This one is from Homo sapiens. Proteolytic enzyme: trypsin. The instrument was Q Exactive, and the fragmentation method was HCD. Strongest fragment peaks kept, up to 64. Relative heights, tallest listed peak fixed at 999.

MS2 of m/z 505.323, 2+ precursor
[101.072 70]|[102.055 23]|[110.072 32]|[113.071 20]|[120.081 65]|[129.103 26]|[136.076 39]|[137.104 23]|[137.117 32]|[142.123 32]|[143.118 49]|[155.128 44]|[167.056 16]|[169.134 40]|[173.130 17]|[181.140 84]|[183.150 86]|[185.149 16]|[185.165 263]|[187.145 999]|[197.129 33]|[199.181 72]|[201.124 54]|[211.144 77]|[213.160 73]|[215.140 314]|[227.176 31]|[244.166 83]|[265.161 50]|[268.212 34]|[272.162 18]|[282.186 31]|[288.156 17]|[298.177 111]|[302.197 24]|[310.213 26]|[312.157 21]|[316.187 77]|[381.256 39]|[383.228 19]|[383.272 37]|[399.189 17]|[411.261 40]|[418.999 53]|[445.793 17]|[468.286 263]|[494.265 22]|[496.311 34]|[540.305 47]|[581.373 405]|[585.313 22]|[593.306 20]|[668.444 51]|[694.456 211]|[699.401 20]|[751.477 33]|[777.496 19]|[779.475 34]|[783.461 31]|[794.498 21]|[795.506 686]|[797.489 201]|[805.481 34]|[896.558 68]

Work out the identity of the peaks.
181.140 is y1 +R[Label:13C(6)] | 282.186 is y2 +T | 381.256 is y3 +V | 468.286 is y4 +S | 581.373 is y5 +L | 694.456 is y6 +L | 795.506 is y7 +T | 215.140 is b2 +TL | 316.187 is b3 +T | 265.161 is y2-NH3 | 777.496 is y7-H2O | 445.793 is y8-H2O^2+ | 197.129 is b2-H2O | 298.177 is b3-H2O | 411.261 is b4-H2O | 187.145 is a2 | 496.311 is precursor-H2O^2+ | 173.130 is internal LS-CO | 199.181 is internal LL-CO | 201.124 is internal LS | 227.176 is internal LL | 288.156 is internal SVT

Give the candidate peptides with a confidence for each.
{"TLTLLSVTR[Label:13C(6)]": 0.99}

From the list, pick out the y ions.
y1, y2, y3, y4, y5, y6 and y7.

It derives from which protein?
Cell adhesion molecule CEACAM1 (CEACAM1, P13688), residues 199 to 207 (not unique: other genes encoding it, 2).

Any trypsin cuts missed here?
The peptide contains none.

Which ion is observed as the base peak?
The m/z 187.145 peak is a2, meaning the first 2 residues (TL), charge 1+, minus CO.